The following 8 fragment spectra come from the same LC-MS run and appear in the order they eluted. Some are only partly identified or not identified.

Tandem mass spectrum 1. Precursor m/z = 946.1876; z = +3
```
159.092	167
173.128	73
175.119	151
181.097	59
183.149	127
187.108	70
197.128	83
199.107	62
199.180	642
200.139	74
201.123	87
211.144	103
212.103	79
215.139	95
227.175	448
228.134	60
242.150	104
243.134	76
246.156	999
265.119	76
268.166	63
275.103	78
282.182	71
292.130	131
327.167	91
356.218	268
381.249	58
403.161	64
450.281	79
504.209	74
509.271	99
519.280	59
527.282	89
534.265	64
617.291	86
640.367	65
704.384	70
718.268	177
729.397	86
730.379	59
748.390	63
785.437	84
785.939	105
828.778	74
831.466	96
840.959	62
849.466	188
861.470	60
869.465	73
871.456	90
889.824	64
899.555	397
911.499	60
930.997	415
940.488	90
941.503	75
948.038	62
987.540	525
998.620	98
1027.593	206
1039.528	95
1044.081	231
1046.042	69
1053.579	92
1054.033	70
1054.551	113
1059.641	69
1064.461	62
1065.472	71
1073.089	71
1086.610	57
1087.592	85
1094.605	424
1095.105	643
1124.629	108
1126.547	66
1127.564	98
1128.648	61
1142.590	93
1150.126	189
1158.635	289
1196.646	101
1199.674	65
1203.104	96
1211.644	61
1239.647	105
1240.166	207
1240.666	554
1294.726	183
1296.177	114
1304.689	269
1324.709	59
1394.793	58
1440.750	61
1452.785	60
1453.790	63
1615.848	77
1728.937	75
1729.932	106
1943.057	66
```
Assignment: LIEYQTLLYQITVISPNQRVTDAR selected as M+2
Confidence: 0.99
Explained intensity: 58%
Backbone bonds with an ion: 12 of 23
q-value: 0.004
Protein's organism: Drosophila melanogaster
Identified fragments: 173.128 (internal TV-CO), 175.119 (y1), 181.097 (y3++), 197.128 (internal TL-H2O), 199.180 (a2), 201.123 (internal TV), 212.103 (internal PN), 215.139 (internal TL), 227.175 (b2), 242.150 (internal QI), 243.134 (internal IE), 246.156 (y2), 292.130 (internal YQ), 356.218 (b3), 519.280 (b4), 730.379 (b6-H2O), 748.390 (b6), 785.437 (y14++), 785.939 (y14++ M+1), 840.959 (y15-NH3++), 849.466 (y15++), 861.470 (b7), 930.997 (y16++), 987.540 (y17++), 1039.528 (y9-NH3), 1044.081 (y18++), 1094.605 (y19++), 1095.105 (y19++ M+1), 1150.126 (y20-NH3++), 1158.635 (y20++), 1239.647 (y11-NH3), 1240.166 (y21++), 1240.666 (y21++ M+1), 1296.177 (y22-NH3++), 1304.689 (y22++)

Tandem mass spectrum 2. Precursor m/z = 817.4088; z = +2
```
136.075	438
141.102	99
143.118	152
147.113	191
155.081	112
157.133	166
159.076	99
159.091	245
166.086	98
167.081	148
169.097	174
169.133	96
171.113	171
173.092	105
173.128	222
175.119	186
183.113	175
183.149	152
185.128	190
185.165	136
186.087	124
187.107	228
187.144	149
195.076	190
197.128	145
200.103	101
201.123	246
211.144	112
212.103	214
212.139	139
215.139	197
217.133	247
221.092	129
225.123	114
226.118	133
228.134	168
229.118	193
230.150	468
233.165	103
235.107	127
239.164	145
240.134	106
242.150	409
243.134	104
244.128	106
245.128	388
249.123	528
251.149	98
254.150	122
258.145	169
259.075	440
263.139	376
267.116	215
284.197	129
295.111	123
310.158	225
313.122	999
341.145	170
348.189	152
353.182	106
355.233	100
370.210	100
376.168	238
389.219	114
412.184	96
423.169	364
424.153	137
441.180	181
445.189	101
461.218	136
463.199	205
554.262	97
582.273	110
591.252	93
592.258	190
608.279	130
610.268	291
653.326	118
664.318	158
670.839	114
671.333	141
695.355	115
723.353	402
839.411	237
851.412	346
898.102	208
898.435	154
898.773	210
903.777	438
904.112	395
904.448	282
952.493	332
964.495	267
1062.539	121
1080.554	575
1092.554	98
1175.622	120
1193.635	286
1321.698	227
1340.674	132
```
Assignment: TKPFMSFIQLQM[Oxidation]F
Confidence: 0.99
Explained intensity: 26%
Backbone bonds with an ion: 7 of 12
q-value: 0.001
Identified fragments: 166.086 (y1), 212.139 (b2-H2O), 230.150 (b2), 249.123 (y2-CH4SO), 295.111 (y2-H2O), 313.122 (y2), 423.169 (y3-H2O), 424.153 (y3-NH3), 441.180 (y3), 554.262 (y4), 839.411 (b7), 952.493 (b8), 1062.539 (b9-H2O), 1080.554 (b9), 1175.622 (b10-H2O), 1193.635 (b10), 1321.698 (b11), 1340.674 (y11-CH4SO)

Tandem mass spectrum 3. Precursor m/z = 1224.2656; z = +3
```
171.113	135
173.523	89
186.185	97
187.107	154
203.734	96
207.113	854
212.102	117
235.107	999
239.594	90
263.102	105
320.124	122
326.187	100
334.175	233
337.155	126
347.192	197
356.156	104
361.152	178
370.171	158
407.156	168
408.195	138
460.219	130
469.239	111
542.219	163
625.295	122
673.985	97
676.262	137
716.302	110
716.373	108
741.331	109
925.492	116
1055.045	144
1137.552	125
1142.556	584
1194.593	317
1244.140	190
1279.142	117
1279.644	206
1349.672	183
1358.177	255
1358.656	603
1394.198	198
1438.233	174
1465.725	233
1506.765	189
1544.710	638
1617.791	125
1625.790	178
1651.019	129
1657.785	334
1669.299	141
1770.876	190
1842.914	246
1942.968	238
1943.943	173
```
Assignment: SFVSGFDGSAGTAVITTETALLWTDGRYYQQAEK selected as M+1
Confidence: 0.90
Explained intensity: 56%
Backbone bonds with an ion: 13 of 33
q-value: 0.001
Protein's organism: Drosophila melanogaster
Identified fragments: 171.113 (internal AV), 187.107 (internal VS), 207.113 (a2), 235.107 (b2), 263.102 (internal FD), 320.124 (internal GFD), 334.175 (b3), 347.192 (y3), 407.156 (internal SGFD), 460.219 (b5-H2O), 625.295 (b6), 1137.552 (y19++), 1142.556 (y9), 1279.142 (y22++), 1279.644 (y22++ M+1), 1349.672 (y24-NH3++), 1358.177 (y24++), 1465.725 (y27++), 1544.710 (y12), 1657.785 (y13), 1770.876 (y14), 1942.968 (y16)

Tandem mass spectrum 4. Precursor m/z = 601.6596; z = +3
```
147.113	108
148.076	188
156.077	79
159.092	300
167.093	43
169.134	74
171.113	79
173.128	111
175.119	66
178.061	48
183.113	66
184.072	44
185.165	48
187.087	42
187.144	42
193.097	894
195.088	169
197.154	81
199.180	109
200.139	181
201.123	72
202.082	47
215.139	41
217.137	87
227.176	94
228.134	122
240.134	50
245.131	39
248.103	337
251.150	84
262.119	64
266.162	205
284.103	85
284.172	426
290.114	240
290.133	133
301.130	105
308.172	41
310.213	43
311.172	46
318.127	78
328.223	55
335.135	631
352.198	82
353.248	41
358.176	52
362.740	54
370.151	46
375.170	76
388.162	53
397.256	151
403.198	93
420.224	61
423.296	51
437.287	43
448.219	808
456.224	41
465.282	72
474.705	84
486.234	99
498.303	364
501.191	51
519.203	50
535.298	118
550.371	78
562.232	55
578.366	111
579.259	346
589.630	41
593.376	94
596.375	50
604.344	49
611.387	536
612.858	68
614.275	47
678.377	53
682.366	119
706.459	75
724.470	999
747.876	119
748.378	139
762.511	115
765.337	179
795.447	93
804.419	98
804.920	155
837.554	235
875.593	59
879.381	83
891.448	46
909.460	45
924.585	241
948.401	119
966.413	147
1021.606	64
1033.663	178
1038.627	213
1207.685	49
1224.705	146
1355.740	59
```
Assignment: [Carbamidomethyl]-YNIMWNSILLTLHK
Confidence: 0.75
Identified fragments: 147.113 (y1), 159.092 (imm. W), 173.128 (internal SI-CO), 183.113 (internal SI-H2O), 184.072 (internal NS-H2O), 187.144 (internal LT-CO), 193.097 (a1), 199.180 (internal IL-CO), 200.139 (internal NI-CO), 201.123 (internal SI), 202.082 (internal NS), 215.139 (internal LT), 217.137 (internal IM-CO), 227.176 (internal IL), 228.134 (internal NI), 245.131 (internal IM), 251.150 (internal LH), 266.162 (y2-H2O), 284.172 (y2), 290.133 (internal MW-CO), 301.130 (internal WN), 310.213 (internal LLT-H2O), 318.127 (internal MW), 328.223 (internal LLT), 335.135 (b2), 352.198 (internal TLH), 362.740 (y6++), 370.151 (internal WNS-H2O), 388.162 (internal WNS), 397.256 (y3), 420.224 (a3), 448.219 (b3), 465.282 (internal LTLH), 498.303 (y4), 519.203 (internal MWNS), 562.232 (b4-NH3), 579.259 (b4), 593.376 (y5-H2O), 604.344 (y10-NH3++), 611.387 (y5), 612.858 (y10++), 678.377 (y11++), 706.459 (y6-H2O), 724.470 (y6), 765.337 (b5), 837.554 (y7), 879.381 (b6), 924.585 (y8), 948.401 (b7-H2O), 966.413 (b7), 1021.606 (y9-NH3), 1038.627 (y9), 1207.685 (y10-NH3), 1224.705 (y10), 1355.740 (y11)

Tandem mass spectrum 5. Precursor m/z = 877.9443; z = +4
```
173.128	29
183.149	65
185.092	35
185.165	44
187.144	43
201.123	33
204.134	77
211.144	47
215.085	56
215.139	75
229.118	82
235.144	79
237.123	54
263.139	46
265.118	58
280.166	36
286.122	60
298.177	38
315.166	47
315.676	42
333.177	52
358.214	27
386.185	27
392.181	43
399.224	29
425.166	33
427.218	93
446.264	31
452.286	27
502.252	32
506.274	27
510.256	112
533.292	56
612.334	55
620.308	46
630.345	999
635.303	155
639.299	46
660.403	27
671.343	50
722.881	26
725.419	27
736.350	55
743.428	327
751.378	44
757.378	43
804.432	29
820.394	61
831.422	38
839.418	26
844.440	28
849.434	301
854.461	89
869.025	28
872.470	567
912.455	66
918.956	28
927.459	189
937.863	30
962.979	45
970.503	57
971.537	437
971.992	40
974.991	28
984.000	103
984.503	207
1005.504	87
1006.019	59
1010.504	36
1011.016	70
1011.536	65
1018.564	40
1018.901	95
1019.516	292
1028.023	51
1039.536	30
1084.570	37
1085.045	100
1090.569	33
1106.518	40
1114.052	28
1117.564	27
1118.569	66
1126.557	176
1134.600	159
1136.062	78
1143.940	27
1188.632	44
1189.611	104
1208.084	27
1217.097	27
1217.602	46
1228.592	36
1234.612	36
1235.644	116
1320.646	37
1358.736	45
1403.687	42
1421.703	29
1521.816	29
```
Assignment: LTPDMEPIPC[Carbamidomethyl]K[Carbamidomethyl]PIFFDLAMTYVELPSLEGK
Confidence: 0.35
Also possible: LTPDMEPIPC[Carbamidomethyl]KPIFFDLAM[Carbamidomethyl]TYVELPSLEGK, probability 0.10; LTPDM[Carbamidomethyl]EPIPC[Carbamidomethyl]KPIFFDLAMTYVELPSLEGK, probability 0.05; LTPDMEPIPC[Carbamidomethyl]KPIFFD[Carbamidomethyl]LAMTYVELPSLEGK, probability 0.05
These differ only in where the modification sits.
Identified fragments, taking the likeliest candidate: 173.128 (internal SL-CO), 183.149 (internal PI-CO), 185.092 (internal PS), 187.144 (a2), 201.123 (internal SL), 204.134 (y2), 211.144 (internal PI), 215.139 (b2), 229.118 (internal DL), 235.144 (internal YV-CO), 237.123 (internal TY-CO), 263.139 (internal YV), 265.118 (internal TY), 280.166 (internal LPS-H2O), 298.177 (internal LPS), 315.166 (y3-H2O), 315.676 (y6++), 333.177 (y3), 358.214 (internal PIF), 392.181 (internal YVE), 399.224 (a4), 427.218 (b4), 446.264 (y4), 533.292 (y5), 612.334 (y6-H2O), 620.308 (internal PIFFD), 630.345 (y6), 725.419 (y7-H2O), 743.428 (y7), 854.461 (y8-H2O), 872.470 (y8), 971.537 (y9), 984.503 (y25+++), 1028.023 (y18-H2O++), 1134.600 (y10), 1235.644 (y11)

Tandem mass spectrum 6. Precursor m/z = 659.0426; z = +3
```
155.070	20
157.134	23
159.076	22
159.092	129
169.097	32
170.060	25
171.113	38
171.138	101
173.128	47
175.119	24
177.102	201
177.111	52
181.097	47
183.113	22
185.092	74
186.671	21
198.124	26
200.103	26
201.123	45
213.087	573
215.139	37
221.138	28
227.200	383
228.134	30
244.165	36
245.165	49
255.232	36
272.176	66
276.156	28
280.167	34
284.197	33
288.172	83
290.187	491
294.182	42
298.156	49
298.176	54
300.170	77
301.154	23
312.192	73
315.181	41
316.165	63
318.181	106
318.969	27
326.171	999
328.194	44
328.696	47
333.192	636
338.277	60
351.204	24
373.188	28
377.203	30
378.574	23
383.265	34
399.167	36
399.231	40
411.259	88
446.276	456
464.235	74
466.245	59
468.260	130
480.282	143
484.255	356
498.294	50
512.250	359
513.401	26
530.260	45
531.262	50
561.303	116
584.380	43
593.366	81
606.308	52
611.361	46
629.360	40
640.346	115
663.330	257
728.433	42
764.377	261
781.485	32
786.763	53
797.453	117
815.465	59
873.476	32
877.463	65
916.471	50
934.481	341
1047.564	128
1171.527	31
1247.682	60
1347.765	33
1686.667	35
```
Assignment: [Carbamidomethyl]-FIPTIVSILGLTGAASTEK
Confidence: 0.70
Identified fragments: 177.102 (a1), 200.103 (internal GAA), 276.156 (y2), 284.197 (internal ILG), 290.187 (a2), 294.182 (internal IPT-H2O), 300.170 (b2-H2O), 312.192 (internal IPT), 318.181 (b2), 377.203 (y3), 411.259 (internal PTIV), 464.235 (y4), 498.294 (internal PTIVS), 606.308 (y6), 629.360 (b5), 663.330 (y7), 728.433 (b6), 764.377 (y8), 797.453 (b7-H2O), 815.465 (b7), 877.463 (y9), 916.471 (y10-H2O), 934.481 (y10), 1047.564 (y11), 1247.682 (y13)

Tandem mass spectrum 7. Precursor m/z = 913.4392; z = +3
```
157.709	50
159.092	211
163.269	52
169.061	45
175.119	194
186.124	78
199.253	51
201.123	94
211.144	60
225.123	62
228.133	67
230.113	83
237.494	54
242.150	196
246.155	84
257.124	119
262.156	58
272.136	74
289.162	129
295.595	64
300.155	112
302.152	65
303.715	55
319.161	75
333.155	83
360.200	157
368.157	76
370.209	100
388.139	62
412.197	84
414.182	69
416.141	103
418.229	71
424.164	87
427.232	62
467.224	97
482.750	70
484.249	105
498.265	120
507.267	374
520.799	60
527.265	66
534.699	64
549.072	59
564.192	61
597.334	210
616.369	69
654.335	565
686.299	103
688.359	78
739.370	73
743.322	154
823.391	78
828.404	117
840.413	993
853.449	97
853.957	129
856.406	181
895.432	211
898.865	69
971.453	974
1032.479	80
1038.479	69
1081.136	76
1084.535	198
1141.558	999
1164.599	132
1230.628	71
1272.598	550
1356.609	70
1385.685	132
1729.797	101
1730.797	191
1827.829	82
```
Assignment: IQQGAVNNSPPSC[Carbamidomethyl]LMGLMWFFANR
Confidence: 0.99
Explained intensity: 68%
Backbone bonds with an ion: 17 of 23
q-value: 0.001
Identified fragments: 159.092 (imm. W), 175.119 (y1), 225.123 (b2-NH3), 228.133 (internal GAV), 242.150 (b2), 257.124 (internal QQ), 272.136 (y2-NH3), 289.162 (y2), 302.152 (internal LMG), 319.161 (y5-NH3++), 333.155 (internal FAN), 360.200 (y3), 370.209 (b3), 412.197 (y6-NH3++), 427.232 (b4), 498.265 (b5), 507.267 (y4), 597.334 (b6), 654.335 (y5), 686.299 (internal PPSC[Carbamidomethyl]LM), 823.391 (y6-NH3), 840.413 (y6), 895.432 (b9-NH3), 971.453 (y7), 1084.535 (y8), 1141.558 (y9), 1272.598 (y10), 1385.685 (y11), 1729.797 (y14), 1730.797 (y14 M+1)

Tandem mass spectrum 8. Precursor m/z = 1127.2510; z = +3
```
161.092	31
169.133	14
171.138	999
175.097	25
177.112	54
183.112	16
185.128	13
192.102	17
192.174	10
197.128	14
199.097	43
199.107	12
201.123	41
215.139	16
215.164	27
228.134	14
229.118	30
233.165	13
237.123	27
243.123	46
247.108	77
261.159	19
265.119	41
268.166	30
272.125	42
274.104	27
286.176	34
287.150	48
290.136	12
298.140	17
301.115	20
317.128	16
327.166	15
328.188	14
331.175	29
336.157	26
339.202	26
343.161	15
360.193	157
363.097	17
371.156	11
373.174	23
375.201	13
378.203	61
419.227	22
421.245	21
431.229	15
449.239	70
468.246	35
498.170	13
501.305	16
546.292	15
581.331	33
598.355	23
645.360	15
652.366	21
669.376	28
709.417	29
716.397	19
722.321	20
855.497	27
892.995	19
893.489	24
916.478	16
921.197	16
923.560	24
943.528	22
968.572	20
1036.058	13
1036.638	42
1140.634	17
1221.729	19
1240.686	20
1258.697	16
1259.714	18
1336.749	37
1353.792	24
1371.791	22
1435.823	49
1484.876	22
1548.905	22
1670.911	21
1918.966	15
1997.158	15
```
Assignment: YTLAPVAAELKTLLGQDVIFLSDC[Carbamidomethyl]VGSEVEAA
Confidence: 0.90
Explained intensity: 32%
Backbone bonds with an ion: 13 of 31
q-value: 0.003
Protein's organism: Drosophila melanogaster
Identified fragments: 161.092 (y2), 237.123 (a2), 247.108 (b2-H2O), 265.119 (b2), 268.166 (internal APV), 272.125 (y3-H2O), 274.104 (internal GSE), 286.176 (internal TLA), 290.136 (y3), 301.115 (internal GQD), 317.128 (internal C[Carbamidomethyl]VG), 328.188 (internal DVI), 339.202 (internal APVA), 343.161 (internal QDV), 360.193 (b3-H2O), 363.097 (internal SDC[Carbamidomethyl]), 373.174 (internal VGSE), 378.203 (b3), 421.245 (a4), 431.229 (b4-H2O), 449.239 (b4), 468.246 (internal PVAAE), 546.292 (b5), 581.331 (internal PVAAEL), 645.360 (b6), 716.397 (b7), 892.995 (b17++), 916.478 (b9), 1140.634 (b11-NH3), 1240.686 (b12-H2O), 1258.697 (b12), 1371.791 (b13), 1484.876 (b14)

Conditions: Organism(s): Drosophila melanogaster. Ovaries lysed in SDS, acetone precipitated, urea denatured, reduced, alkylated, trypsin digested; biotinylated peptides enriched on streptavidin beads and eluted with acetonitrile/TFA; label-free LC-MS/MS on Orbitrap Eclipse. Protein cleavage by trypsin. The mass spectrometer used was Orbitrap Eclipse, with HCD as the fragmentation method.